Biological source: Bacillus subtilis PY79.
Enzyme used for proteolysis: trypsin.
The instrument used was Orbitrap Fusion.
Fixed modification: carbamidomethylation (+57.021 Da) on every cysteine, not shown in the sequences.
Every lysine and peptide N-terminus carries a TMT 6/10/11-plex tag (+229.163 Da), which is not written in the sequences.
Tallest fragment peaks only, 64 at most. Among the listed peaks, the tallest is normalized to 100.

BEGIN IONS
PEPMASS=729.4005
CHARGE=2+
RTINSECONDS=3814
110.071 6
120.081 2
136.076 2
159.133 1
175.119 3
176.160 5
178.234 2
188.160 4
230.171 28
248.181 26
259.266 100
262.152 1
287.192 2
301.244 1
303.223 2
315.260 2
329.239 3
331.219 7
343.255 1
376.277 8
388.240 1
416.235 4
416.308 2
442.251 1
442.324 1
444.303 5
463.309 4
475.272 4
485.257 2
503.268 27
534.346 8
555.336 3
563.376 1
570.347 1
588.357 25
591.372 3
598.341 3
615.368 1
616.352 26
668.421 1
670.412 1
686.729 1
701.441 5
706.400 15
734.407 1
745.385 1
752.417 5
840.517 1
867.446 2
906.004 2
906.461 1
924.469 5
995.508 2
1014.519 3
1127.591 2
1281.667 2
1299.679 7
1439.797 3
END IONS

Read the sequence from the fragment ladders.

The precursor ion (m/z 729.4005, charge 2+) has a neutral mass of 1456.786 Da.

Stepping through the y ions from the C-terminus, beginning from water plus a proton (19.018):
y1 376.277: +357.259 = K(+229.16)
y2 463.309: +87.032 = S
y3 534.346: +71.037 = A
y 752.417: +218.071 = possibly A + M(+15.99), or M + S (order not shown)
y 867.446: +115.029 = D
y 1014.519: +147.073 = F
y 1127.591: +113.072 = L/I
Whole peptide (MH+) minus the last y ion: 330.20 = T with the terminal +229.16

b series, read from the N-terminus, starting from a proton (1.007):
b1 331.219: +330.212 = T with the terminal +229.16
b2 444.303: +113.084 = L/I
b3 591.372: +147.069 = F
b4 706.400: +115.028 = D
b 924.469: +218.069 = possibly A + M(+15.99), or M + S (order not shown)
b 995.508: +71.039 = A
MH+ less water exceeds the last b ion by 444.28, corresponding to possibly K(+229.16) + S (order not shown)

So far the sequence reads TLFD[218.069 Da]ASK, with masses in place of the unread parts. Any L could be I.

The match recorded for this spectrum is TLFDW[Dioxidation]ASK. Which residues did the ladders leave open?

- W[Dioxidation]: calculated 218.069, observed 218.069
Total: 1456.797 Da calculated, 1456.786 Da from the precursor.

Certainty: 0.90
Peak identities: 120.081 [immonium F], 230.171 [intact tag], 303.223 [a1], 331.219 [b1], 376.277 [y1], 416.308 [a2], 444.303 [b2], 463.309 [y2], 534.346 [y3], 563.376 [a3], 591.372 [b3], 706.400 [b4], 734.407 [y4-H2O], 752.417 [y4], 867.446 [y5], 906.461 [b5-H2O], 924.469 [b5], 995.508 [b6], 1014.519 [y6], 1127.591 [y7]